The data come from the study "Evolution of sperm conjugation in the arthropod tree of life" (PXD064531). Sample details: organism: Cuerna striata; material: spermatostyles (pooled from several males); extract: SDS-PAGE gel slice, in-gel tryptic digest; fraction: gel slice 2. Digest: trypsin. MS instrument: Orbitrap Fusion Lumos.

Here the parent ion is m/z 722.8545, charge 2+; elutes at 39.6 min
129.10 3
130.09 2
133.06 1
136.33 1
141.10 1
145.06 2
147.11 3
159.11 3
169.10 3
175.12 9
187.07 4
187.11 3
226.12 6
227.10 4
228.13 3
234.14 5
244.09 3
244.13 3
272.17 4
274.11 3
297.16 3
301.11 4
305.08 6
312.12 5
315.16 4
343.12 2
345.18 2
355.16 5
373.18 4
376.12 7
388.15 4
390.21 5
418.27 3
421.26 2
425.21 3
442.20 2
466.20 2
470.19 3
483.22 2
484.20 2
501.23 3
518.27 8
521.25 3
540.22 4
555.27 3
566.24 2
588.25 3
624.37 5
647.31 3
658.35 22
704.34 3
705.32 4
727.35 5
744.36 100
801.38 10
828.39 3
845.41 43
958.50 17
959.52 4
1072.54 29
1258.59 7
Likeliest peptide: VSGENLTPEQSQR 0.99
Mods: none
Monoisotopic mass: 1443.6954 Da
Precursor mass error: -0.6 ppm
Share of listed intensity explained: 69%
Bond coverage: 10 of 12
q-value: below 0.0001
From protein: AAA+ ATPase domain-containing protein (g.12789, A0A1B6FME5)
Fragment annotation: internal-SG at 145.06, a2 at 159.11, b2-H2O at 169.10, y1 at 175.12, internal-GE at 187.07, b2 at 187.11, b3-H2O at 226.12, internal-PE at 227.10, internal-NL at 228.13, internal-EN at 244.09, b3 at 244.13, internal-SGE at 274.11, internal-GEN at 301.11, a4 at 345.18, b4-H2O at 355.16, b4 at 373.18, internal-SGEN at 388.15, y3 at 390.21, b5-NH3 at 470.19, y4-NH3 at 501.23, y4 at 518.27, y5 at 647.31, y6-NH3 at 727.35, y6 at 744.36, y7-NH3 at 828.39, y7 at 845.41, y8 at 958.50, y9 at 1072.54, y11 at 1258.59